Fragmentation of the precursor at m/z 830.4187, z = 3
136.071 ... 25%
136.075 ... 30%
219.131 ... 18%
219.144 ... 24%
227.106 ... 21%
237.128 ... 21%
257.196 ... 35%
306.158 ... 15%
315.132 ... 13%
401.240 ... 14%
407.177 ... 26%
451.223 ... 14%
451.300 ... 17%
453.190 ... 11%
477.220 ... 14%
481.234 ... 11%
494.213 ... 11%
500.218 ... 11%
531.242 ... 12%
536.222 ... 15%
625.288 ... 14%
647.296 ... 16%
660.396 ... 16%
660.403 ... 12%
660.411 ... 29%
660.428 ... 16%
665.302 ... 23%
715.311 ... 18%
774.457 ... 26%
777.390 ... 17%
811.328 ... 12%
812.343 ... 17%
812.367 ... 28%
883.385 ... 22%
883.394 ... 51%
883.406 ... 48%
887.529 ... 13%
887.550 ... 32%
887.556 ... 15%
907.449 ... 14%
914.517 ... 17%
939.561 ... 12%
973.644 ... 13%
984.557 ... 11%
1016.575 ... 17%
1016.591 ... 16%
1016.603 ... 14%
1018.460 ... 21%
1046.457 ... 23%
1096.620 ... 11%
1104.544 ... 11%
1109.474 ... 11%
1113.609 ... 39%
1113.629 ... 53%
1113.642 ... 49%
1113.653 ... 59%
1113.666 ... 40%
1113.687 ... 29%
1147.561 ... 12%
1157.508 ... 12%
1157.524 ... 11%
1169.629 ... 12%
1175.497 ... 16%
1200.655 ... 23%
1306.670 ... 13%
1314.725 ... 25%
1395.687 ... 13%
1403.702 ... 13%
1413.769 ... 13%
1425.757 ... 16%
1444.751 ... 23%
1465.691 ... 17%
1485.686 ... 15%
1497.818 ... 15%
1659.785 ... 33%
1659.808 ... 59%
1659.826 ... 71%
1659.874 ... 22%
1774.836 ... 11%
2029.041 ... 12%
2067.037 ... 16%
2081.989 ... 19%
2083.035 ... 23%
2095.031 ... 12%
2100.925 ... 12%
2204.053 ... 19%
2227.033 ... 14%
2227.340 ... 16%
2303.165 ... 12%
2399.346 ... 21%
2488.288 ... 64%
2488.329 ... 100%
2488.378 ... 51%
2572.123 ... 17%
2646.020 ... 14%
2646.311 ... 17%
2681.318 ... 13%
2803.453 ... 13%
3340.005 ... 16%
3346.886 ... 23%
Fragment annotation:
m/z 136.075: imm Y
m/z 306.158: b3
m/z 647.296: b6-H2O
m/z 660.411: y5
m/z 665.302: b6
m/z 774.457: y6
m/z 812.367: b7
m/z 883.394: b8
m/z 887.550: y7
m/z 1016.591: y8
m/z 1018.460: a9
m/z 1046.457: b9
m/z 1096.620: y9-NH3
m/z 1113.642: y9
m/z 1157.508: b10-H2O
m/z 1175.497: b10
m/z 1200.655: y10
m/z 1314.725: y11
m/z 1425.757: y12-H2O
m/z 1659.826: y14-H2O
m/z 2083.035: y17
m/z 2303.165: y19-H2O
Match: PAHTEEFAYENSPELNPRLFK
Confidence: almost certain, 99%
Modified residues: none
Monoisotopic mass: 2488.2023 Da
Matched intensity: 26%
Bond coverage: 13 of 20
Source protein: Complex I intermediate-associated protein 30, mitochondrial (NDUFAF1, Q9Y375)
Protein's organism: Homo sapiens
Precursor neutral mass: 2488.234 Da

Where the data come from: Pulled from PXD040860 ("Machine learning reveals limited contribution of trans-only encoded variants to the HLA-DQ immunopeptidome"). Sample species: Homo sapiens. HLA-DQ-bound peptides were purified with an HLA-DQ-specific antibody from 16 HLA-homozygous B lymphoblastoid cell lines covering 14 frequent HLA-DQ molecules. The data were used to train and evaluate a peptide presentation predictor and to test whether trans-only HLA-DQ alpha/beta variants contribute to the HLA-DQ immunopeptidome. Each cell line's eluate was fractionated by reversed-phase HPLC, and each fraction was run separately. Sample details: run type: fraction series; strain: IHW09100; material: HLA-homozygous B lymphoblastoid cells; medium: RPMI with 15% fetal bovine serum and sodium pyruvate; extract: HLA-DQ-bound peptides (SPVL3 antibody affinity eluate); fraction: RP-HPLC fraction 22. Which protease was used? None; the peptides were measured undigested. The spectra were recorded on TripleTOF 5600.